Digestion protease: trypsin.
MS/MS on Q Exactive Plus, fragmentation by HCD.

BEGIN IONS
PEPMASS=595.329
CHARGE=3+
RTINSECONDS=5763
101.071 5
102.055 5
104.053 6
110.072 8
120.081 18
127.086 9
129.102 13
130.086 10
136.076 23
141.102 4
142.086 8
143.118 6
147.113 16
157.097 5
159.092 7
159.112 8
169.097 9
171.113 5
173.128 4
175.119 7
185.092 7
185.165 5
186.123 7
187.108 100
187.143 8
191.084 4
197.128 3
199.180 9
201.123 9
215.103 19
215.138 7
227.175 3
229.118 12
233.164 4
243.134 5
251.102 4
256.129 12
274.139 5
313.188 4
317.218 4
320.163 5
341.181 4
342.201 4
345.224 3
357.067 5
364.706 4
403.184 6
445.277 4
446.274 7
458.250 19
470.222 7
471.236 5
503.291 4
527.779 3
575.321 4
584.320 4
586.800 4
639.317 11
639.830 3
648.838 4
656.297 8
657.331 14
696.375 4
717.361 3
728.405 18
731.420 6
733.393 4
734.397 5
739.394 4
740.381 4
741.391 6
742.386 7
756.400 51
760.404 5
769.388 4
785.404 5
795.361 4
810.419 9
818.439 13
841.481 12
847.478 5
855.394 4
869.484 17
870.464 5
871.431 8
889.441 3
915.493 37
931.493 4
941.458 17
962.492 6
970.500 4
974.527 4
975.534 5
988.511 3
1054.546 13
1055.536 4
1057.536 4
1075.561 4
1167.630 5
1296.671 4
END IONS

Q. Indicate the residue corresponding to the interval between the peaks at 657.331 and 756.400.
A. The spacing of 99.069 matches valine (V), whose residue mass is 99.068.

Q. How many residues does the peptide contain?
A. 17 amino acid residues.

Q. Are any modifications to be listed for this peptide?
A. No, none.

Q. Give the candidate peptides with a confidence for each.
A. SGRPTASVIPSGVEWIK
Confidence in the match: 99%

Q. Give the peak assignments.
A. 102.055 = immonium E, 129.102 = y1-H2O, 130.086 = y1-NH3, 147.113 = y1, 159.092 = immonium W, 320.163 = b7-H2O++, 341.181 = int. PSGV, 446.274 = y3, 458.250 = y8++, 470.222 = int. PSGVE, 575.321 = y4, 639.317 = b7-H2O, 657.331 = b7, 728.405 = a8, 756.400 = b8, 818.439 = y7, 869.484 = b9, 915.493 = y8